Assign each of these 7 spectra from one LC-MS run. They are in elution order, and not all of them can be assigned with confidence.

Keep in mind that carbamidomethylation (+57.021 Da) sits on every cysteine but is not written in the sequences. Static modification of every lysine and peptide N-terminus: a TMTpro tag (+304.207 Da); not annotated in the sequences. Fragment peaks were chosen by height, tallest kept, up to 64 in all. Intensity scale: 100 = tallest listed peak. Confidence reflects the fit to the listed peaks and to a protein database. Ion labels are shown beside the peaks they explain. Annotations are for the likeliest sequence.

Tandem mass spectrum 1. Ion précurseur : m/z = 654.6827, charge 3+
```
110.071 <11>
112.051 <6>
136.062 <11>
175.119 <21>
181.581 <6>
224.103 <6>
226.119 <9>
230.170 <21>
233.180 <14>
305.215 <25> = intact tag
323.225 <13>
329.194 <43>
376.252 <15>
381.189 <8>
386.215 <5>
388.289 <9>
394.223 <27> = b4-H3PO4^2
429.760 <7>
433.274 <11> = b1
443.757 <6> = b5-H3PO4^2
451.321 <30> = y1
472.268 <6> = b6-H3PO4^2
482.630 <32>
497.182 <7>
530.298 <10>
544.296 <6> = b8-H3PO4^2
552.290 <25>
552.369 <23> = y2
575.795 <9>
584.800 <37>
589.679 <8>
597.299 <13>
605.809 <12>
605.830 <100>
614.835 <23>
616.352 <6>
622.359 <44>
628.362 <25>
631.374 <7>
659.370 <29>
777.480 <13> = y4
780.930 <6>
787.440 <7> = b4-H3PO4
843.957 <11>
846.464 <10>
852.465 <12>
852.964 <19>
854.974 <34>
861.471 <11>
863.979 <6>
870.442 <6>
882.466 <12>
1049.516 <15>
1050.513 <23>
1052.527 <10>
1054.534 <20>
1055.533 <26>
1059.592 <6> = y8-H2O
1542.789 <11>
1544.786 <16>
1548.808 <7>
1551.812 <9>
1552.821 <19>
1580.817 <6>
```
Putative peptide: QRES(ph)VGGSPQTK
Reliability: strong, 90%
Modifications: phosphorylation on S4; Calculated monoisotopic mass: 1961.0229 Da; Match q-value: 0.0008; Observed mass: 1961.026 Da

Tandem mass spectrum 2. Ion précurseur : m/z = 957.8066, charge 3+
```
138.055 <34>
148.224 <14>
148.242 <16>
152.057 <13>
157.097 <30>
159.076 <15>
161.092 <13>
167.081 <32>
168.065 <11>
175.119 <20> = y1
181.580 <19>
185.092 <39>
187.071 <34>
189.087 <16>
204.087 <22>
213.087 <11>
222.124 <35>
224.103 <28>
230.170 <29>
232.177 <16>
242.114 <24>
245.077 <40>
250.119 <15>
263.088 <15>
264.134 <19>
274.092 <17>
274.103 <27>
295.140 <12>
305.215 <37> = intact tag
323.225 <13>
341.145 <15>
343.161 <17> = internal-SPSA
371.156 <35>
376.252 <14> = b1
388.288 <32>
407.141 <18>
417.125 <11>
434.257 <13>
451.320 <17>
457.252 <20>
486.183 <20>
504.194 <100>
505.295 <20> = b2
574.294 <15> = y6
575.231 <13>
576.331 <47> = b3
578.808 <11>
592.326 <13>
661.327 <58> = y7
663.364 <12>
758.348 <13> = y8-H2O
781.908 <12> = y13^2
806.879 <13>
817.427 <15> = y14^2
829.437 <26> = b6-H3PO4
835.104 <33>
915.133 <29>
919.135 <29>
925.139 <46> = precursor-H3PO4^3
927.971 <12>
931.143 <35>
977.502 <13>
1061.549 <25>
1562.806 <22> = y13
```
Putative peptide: AEAPSS(ph)PDVAPAGKEDSPSASGR
Reliability: weak, 60%
Competing matches: AEAPS(ph)SPDVAPAGKEDSPSASGR (very weak, 30%)
Positional isomers that this scan does not fully resolve.
Observed mass: 2870.398 Da

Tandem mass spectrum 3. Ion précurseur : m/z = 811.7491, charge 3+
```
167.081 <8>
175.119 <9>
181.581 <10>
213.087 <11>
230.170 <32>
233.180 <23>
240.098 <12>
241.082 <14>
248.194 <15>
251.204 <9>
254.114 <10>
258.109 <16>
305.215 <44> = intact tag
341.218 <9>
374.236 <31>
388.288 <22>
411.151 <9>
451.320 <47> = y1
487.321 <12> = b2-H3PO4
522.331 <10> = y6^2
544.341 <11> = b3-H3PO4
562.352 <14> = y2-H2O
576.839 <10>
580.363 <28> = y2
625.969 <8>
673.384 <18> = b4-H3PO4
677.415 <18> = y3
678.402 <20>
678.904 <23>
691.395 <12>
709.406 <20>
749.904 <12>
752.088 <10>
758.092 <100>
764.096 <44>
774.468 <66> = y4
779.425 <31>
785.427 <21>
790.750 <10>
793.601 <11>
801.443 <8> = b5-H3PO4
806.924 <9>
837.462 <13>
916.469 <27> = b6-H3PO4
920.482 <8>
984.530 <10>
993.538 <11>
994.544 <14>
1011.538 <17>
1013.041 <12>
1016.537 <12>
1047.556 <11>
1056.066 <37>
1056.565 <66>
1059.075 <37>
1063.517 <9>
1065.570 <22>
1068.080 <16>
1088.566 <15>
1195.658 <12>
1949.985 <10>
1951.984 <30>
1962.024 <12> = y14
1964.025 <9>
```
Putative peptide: S(ph)LGEQDQM(ox)TLRPPEK
Reliability: very strong, 99%
Modifications: phosphorylation on S1 and oxidation on M8; Calculated monoisotopic mass: 2432.2268 Da; Observed mass: 2432.225 Da

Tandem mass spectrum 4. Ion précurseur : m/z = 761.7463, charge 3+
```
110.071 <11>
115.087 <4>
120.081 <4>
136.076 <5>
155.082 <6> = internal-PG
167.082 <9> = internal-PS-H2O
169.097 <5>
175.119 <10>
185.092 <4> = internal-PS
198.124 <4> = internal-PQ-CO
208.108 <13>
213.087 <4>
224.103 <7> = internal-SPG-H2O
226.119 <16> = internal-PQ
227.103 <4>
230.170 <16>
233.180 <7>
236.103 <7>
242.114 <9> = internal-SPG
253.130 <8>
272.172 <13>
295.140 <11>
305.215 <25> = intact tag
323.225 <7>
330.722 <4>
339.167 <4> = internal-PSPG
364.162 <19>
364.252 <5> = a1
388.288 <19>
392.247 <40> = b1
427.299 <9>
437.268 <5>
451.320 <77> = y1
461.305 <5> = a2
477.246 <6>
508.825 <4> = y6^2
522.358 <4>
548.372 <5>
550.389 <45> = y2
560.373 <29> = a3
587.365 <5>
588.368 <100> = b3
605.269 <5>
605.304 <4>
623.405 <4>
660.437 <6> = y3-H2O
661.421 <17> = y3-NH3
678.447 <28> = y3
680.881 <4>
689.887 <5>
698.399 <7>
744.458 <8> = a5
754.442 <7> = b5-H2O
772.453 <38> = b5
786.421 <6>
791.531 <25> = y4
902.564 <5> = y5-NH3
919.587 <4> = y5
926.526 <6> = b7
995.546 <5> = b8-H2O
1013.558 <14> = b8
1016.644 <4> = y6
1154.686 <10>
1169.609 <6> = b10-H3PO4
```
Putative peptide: SPVPSPGSSS(ph)PQLQVK
Reliability: moderate, 80%
Competing matches: SPVPSPGSS(ph)SPQLQVK (very weak, 15%)
Positional isomers that this scan does not fully resolve.
Observed mass: 2282.217 Da

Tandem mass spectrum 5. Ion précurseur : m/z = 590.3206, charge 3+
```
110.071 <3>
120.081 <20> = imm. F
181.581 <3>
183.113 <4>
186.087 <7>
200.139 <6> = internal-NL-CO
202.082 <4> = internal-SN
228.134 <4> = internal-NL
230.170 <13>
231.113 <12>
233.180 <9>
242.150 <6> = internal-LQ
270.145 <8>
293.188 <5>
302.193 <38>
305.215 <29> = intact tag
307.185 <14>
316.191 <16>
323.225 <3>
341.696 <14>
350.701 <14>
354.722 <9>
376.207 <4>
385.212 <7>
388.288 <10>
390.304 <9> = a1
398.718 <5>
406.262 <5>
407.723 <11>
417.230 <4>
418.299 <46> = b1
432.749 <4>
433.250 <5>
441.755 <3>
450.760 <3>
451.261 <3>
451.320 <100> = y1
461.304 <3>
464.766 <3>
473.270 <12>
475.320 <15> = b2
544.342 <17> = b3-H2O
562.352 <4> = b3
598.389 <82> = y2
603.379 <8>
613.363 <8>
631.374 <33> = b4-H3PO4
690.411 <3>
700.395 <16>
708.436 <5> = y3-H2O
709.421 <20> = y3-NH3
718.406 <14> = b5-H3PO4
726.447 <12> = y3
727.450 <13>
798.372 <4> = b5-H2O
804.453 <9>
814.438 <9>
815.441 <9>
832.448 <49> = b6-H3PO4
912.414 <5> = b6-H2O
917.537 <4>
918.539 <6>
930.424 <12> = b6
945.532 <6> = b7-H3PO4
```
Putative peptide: LGSS(ph)SNLQFK
Reliability: moderate, 65%
Competing matches: LGS(ph)SSNLQFK (very weak, 35%)
Positional isomers that this scan does not fully resolve.
Observed mass: 1767.940 Da

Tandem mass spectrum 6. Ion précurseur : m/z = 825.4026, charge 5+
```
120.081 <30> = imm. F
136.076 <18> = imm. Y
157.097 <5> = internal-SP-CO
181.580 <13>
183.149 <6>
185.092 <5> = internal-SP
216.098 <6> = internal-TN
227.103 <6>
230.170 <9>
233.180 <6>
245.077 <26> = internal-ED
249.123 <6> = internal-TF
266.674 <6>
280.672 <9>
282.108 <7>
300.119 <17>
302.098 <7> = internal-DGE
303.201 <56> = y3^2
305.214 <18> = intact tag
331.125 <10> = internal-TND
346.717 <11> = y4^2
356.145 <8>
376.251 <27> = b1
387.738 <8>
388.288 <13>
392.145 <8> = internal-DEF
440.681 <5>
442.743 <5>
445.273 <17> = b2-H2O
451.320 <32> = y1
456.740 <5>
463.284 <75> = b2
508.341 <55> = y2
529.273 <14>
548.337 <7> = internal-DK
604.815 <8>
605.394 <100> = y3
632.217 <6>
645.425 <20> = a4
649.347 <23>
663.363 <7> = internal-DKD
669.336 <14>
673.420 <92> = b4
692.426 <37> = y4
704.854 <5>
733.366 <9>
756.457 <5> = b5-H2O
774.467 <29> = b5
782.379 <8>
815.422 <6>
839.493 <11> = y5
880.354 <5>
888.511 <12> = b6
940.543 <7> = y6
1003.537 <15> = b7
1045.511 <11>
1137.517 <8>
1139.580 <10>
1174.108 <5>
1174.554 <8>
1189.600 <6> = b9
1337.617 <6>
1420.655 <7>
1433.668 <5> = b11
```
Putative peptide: ASPITNDGEDEFVPS(ph)DGLDKDEYTFSPGK
Reliability: moderate, 75%
Competing matches: ASPITNDGEDEFVPSDGLDKDEY(ph)TFSPGK (very weak, 20%)
Positional isomers that this scan does not fully resolve.
Observed mass: 4121.977 Da

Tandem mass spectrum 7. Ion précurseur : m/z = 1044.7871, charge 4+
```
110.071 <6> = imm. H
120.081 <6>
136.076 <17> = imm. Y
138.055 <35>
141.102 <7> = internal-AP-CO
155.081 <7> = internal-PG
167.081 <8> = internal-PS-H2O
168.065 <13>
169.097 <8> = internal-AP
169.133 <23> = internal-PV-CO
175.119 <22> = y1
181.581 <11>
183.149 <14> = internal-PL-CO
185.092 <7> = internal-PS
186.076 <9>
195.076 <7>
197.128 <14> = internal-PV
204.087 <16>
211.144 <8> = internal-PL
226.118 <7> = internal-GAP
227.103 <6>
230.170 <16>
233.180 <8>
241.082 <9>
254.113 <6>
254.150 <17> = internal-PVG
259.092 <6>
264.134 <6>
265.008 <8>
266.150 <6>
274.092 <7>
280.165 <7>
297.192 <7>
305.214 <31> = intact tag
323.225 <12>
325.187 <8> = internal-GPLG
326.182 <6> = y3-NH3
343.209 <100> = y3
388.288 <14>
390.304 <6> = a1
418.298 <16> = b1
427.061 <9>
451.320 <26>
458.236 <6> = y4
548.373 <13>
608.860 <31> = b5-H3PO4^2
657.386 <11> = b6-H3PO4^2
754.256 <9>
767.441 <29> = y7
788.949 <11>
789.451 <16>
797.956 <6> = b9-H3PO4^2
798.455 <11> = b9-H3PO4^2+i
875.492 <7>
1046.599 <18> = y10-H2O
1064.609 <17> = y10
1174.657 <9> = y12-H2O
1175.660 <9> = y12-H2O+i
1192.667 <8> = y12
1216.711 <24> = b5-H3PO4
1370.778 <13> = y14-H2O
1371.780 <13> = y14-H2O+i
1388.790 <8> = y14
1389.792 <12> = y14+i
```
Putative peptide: IHCKS(ph)PPPSPGPLGYSSVGT(ph)PVGAPLSPVLDPAR
Reliability: weak, 40%
Competing matches: IHCKS(ph)PPPSPGPLGYS(ph)SVGTPVGAPLSPVLDPAR (very weak, 15%); IHCKS(ph)PPPSPGPLGYSS(ph)VGTPVGAPLSPVLDPAR (very weak, 15%); IHCKS(ph)PPPS(ph)PGPLGYSSVGTPVGAPLSPVLDPAR (very weak, 10%); none of these (very weak, 20%)
Positional isomers that this scan does not fully resolve.
Observed mass: 4175.119 Da

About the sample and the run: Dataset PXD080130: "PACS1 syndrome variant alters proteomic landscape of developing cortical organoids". Sampled organism(s): Homo sapiens. Experimental condition: material: cortical organoids. The sample was digested using trypsin. Run on Orbitrap Fusion Lumos, fragmented with HCD.